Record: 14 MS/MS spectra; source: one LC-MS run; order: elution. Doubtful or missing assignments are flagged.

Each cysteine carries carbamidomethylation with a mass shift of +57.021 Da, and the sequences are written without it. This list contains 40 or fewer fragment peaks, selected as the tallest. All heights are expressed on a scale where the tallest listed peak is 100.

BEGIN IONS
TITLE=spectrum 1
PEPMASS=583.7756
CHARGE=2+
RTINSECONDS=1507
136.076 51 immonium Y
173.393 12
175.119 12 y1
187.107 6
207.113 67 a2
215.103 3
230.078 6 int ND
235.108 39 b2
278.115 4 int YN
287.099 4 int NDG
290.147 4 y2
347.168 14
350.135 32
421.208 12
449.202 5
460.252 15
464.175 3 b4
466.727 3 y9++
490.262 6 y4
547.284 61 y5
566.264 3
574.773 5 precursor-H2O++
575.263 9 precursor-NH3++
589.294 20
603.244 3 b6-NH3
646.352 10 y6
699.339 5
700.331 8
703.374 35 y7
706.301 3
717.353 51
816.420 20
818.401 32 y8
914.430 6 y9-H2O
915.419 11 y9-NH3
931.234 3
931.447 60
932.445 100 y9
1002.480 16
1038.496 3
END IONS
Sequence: AYNDGVGSLDR [99%]
PTMs: none
Monoisotopic mass: 1165.5364 Da
Bonds covered: 8 of 10
Stretches of unproven order: A1-Y2, S8-L9
Likely co-fragmented peptide: YADVQEIGDR/2 at m/z 583.28, with y3 347.168, b3 350.135, b4 449.202, y4 460.252, y5 589.294, b6 706.301, y6 717.353, y7 816.420, y8 931.447, y9 1002.480

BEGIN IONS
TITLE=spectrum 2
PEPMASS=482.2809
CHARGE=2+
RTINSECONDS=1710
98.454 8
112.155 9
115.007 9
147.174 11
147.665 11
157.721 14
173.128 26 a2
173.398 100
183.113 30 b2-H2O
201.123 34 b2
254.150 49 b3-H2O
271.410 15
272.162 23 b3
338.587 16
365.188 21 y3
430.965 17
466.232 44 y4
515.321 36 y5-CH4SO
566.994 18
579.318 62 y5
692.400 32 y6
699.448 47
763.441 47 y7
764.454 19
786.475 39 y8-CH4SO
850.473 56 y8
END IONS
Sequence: LSALLTAM[+15.9949]K [99%]
PTMs: oxidation on M8
Monoisotopic mass: 962.5471 Da
Bonds covered: 6 of 8
Stretches of unproven order: A7-K9

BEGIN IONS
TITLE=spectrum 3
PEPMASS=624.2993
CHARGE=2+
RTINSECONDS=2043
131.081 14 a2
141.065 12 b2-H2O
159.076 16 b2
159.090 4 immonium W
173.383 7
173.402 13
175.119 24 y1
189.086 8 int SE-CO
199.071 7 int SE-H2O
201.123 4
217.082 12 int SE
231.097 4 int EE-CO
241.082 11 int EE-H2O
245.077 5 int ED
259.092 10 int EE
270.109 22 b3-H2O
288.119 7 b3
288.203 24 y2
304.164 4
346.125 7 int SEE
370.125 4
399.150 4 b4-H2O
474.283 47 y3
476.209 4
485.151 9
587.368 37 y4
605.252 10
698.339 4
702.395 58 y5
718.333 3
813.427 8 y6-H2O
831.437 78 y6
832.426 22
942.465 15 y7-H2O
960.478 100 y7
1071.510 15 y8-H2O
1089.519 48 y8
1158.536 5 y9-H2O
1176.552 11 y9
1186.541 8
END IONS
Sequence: ASEEEDLWIR [99%]
PTMs: none
Monoisotopic mass: 1246.5830 Da
Bonds covered: 9 of 9
Stretches of unproven order: none

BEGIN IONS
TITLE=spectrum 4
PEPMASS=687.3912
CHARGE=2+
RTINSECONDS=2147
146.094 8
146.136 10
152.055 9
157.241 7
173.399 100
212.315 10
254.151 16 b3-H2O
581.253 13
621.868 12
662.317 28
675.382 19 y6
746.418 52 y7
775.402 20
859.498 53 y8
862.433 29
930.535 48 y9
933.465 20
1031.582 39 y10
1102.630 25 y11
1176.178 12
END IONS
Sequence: LSAATAIANIATTR [90%]
PTMs: none
Monoisotopic mass: 1372.7674 Da
Bonds covered: 6 of 13
Stretches of unproven order: L1-A3, N9-R14

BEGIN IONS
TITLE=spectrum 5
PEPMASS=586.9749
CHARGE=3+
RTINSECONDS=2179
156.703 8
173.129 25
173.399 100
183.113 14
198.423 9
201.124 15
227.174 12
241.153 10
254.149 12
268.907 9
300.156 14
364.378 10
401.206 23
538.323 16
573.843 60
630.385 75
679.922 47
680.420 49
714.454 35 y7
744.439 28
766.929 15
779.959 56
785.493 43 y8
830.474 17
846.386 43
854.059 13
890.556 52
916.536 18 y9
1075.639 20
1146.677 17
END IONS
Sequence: FVSSTTGYMAGNGIILK [60%]
Likely co-fragmented peptide: VTAEVIANAPHLIVVGR/3 at m/z 587.01, with b2 201.124, b4 401.206, y8 890.556, y10 1075.639, y11 1146.677

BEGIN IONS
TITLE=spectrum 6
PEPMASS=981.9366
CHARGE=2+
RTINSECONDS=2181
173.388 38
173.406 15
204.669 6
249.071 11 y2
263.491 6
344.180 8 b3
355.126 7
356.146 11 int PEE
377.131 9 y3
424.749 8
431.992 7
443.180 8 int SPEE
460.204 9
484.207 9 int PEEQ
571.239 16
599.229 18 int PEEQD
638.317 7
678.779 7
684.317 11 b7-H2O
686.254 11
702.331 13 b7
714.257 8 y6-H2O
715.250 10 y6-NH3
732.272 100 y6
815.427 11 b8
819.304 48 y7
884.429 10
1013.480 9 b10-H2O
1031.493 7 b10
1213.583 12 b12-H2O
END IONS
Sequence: LETVGSDITDLSPEEQDD [90%]
PTMs: none
Monoisotopic mass: 1961.8589 Da
Bonds covered: 8 of 17
Stretches of unproven order: L1-T3, V4-D7, T9-D10, P13-E15

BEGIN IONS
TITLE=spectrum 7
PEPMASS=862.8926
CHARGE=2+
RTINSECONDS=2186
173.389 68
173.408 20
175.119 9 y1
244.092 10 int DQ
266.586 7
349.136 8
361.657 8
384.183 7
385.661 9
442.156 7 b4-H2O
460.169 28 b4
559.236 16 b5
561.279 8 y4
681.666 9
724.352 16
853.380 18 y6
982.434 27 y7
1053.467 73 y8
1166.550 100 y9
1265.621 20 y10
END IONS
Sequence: DTDQVIAEEYAWER [99%]
PTMs: none
Monoisotopic mass: 1723.7689 Da
Bonds covered: 7 of 13
Stretches of unproven order: D1-Q4, E9-Y10, A11-E13

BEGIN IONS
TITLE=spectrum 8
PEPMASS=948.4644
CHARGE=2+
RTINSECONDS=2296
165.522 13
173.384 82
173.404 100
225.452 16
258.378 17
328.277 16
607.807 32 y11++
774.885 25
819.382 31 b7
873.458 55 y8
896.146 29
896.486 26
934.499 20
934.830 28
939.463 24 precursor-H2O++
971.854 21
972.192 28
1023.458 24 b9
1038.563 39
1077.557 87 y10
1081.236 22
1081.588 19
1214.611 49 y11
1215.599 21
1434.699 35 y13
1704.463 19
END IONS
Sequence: SNFLGYHGFPAVICASR [90%]
PTMs: only the fixed ones
Monoisotopic mass: 1894.9148 Da
Bonds covered: 4 of 16
Stretches of unproven order: S1-L4, G5-Y6, G8-F9, P10-R17

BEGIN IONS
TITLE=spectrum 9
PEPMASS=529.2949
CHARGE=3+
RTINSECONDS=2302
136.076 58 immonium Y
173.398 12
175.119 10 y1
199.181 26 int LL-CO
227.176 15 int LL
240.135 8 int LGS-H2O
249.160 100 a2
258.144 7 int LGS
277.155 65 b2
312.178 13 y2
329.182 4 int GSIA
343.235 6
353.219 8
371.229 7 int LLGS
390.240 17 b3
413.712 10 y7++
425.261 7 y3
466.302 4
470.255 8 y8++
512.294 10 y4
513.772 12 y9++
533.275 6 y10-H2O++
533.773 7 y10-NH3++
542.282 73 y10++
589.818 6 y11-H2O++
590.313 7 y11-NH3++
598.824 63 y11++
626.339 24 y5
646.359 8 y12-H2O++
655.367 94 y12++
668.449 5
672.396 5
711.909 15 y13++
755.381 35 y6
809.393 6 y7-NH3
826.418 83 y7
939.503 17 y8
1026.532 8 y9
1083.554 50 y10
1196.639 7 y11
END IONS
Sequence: YLLLGSIAENSLHR [99%]
PTMs: none
Monoisotopic mass: 1584.8624 Da
Bonds covered: 13 of 13
Stretches of unproven order: none

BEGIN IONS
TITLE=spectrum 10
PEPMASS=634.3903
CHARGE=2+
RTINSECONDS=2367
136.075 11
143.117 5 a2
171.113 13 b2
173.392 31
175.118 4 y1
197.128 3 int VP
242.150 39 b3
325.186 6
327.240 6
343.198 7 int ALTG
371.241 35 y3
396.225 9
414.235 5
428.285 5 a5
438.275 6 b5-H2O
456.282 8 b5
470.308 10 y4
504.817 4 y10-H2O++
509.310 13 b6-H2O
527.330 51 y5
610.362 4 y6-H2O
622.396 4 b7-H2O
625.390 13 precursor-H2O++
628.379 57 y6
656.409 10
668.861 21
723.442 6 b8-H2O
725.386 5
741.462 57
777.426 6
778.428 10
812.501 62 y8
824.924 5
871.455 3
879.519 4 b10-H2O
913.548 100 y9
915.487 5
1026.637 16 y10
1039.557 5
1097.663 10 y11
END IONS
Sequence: GLALTALTGVPVR [99%]
PTMs: none
Monoisotopic mass: 1266.7660 Da
Bonds covered: 9 of 12
Stretches of unproven order: G1-L2, A6-L7, P11-V12

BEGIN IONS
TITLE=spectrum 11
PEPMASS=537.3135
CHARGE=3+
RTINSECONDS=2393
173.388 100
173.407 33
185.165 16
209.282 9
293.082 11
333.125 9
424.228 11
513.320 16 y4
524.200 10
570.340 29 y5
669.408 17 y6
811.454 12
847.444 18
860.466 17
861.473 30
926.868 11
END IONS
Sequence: IAELSNLSIVGPLQR [60%]

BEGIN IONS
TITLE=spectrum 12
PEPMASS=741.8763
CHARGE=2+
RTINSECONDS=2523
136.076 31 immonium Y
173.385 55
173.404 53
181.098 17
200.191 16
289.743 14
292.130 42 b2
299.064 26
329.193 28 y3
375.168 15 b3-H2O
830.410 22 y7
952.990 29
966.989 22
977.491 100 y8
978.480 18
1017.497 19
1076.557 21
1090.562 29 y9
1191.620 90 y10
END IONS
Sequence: YQTLFEQMIGRP [90%]
PTMs: none
Monoisotopic mass: 1481.7337 Da
Bonds covered: 5 of 11
Stretches of unproven order: Y1-Q2, E6-I9, G10-P12

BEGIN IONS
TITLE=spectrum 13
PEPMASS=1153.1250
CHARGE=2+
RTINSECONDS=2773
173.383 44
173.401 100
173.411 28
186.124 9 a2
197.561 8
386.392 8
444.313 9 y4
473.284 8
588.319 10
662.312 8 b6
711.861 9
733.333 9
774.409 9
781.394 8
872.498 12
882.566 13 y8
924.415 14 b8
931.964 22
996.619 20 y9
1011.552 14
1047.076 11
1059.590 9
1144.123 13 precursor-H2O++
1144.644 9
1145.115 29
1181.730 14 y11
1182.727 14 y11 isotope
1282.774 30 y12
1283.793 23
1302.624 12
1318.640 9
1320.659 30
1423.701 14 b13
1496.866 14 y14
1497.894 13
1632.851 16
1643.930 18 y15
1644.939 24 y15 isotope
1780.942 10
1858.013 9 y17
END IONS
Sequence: NVAYDVFDVTGKNPLLDIALK [90%]
PTMs: none
Monoisotopic mass: 2304.2365 Da
Bonds covered: 9 of 20
Stretches of unproven order: N1-Y4, D5-V6, G11-K12, P14-D17, I18-K21

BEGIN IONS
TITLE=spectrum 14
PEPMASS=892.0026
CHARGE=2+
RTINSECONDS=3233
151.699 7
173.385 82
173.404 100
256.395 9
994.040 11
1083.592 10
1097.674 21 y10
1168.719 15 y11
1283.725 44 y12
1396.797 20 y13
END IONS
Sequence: GESLLDADAVLQLLVAR [90%]
PTMs: none
Monoisotopic mass: 1781.9887 Da
Bonds covered: 4 of 16
Stretches of unproven order: G1-L4, D8-R17

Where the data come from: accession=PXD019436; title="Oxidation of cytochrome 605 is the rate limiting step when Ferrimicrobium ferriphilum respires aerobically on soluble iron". The analysed material came from Ferrimicrobium acidiphilum DSM 19497. Experimental condition: run type: fraction series; strain: DSM 19497; material: cells; fraction: basic reverse phase fraction 03. Proteins were cut into peptides with trypsin. Note that the data were acquired on Orbitrap Fusion with HCD fragmentation.